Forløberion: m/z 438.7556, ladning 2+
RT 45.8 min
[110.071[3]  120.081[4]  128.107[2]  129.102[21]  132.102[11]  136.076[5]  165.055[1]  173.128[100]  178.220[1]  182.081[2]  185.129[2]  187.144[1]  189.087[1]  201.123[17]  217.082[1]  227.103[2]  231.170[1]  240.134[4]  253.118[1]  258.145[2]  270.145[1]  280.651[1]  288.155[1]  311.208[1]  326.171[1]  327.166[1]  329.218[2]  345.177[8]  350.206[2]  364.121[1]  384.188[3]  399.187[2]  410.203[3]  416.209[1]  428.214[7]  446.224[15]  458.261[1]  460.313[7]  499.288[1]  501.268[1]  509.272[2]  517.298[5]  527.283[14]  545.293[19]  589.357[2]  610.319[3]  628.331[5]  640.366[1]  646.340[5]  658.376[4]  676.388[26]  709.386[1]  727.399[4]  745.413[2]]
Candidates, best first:
1) SLSEKTVL | 75%
2) LSSEKTVL | 25%
The fragments do not clearly separate these candidates.
Measured neutral mass: 875.497 Da
Peak labels, assuming the first:
* 132.102 = y1
* 173.128 = a2
* 189.087 = int. SE-CO
* 201.123 = b2
* 217.082 = int. SE
* 231.170 = y2
* 240.134 = int. EK-H2O
* 258.145 = int. EK
* 270.145 = b3-H2O
* 288.155 = b3
* 311.208 = int. KTV-H2O
* 327.166 = int. SEK-H2O
* 329.218 = int. KTV
* 345.177 = int. SEK
* 399.187 = b4-H2O
* 446.224 = int. SEKT
* 458.261 = int. LSEK
* 460.313 = y4
* 517.298 = a5
* 527.283 = b5-H2O
* 545.293 = b5
* 589.357 = y5
* 628.331 = b6-H2O
* 646.340 = b6
* 658.376 = y6-H2O
* 676.388 = y6
* 727.399 = b7-H2O
* 745.413 = b7

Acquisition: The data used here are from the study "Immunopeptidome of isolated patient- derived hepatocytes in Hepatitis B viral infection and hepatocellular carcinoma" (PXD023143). Sample from Homo sapiens. The sample: extract: HLA-I bound peptides (immunoprecipitation). Take into account that no protease digestion was applied to these peptides. These are HCD spectra acquired on Orbitrap Fusion Lumos.